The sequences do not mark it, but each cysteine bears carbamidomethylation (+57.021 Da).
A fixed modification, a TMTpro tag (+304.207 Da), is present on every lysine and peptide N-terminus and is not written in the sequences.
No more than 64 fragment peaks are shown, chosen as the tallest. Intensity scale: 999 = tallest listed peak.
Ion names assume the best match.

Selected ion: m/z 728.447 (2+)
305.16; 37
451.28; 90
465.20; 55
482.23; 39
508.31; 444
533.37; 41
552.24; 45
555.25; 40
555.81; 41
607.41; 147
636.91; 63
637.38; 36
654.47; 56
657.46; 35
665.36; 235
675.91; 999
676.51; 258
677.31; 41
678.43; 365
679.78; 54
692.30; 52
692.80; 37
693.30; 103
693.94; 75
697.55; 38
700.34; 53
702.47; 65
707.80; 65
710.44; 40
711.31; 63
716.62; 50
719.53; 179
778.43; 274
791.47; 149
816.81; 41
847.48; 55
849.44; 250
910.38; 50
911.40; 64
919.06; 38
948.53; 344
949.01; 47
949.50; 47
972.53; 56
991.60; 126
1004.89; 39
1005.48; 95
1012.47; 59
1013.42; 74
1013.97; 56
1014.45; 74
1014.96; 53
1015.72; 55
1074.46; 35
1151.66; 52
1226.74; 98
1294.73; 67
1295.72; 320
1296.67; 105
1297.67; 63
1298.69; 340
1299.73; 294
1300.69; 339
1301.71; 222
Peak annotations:
y1: 451.28
b1: 465.20
y2: 508.31
b2: 552.24
y3: 607.41
a3: 637.38
b3: 665.36
y4: 678.43
precursor-H2O++: 719.53
b4: 778.43
y5: 791.47
b5: 849.44
b6: 948.53
y7: 991.60
b7: 1005.48
Possible sequences:
#1 CSLIAVGK | 99%
Modifications: only the fixed ones
Calculated mass: 1454.8776 Da
Explained intensity: 36%
Taxon: Streptomyces formicae

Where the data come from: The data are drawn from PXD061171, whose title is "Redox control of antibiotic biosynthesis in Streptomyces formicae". The sample was sourced from Streptomyces formicae. Recorded for this sample: material: whole-cell biomass; medium: SFM agar; time: 5 days growth. Proteins were digested with trypsin. These are CID spectra acquired on Orbitrap Eclipse. Low-resolution MS/MS; allow 0.5 m/z on fragment masses.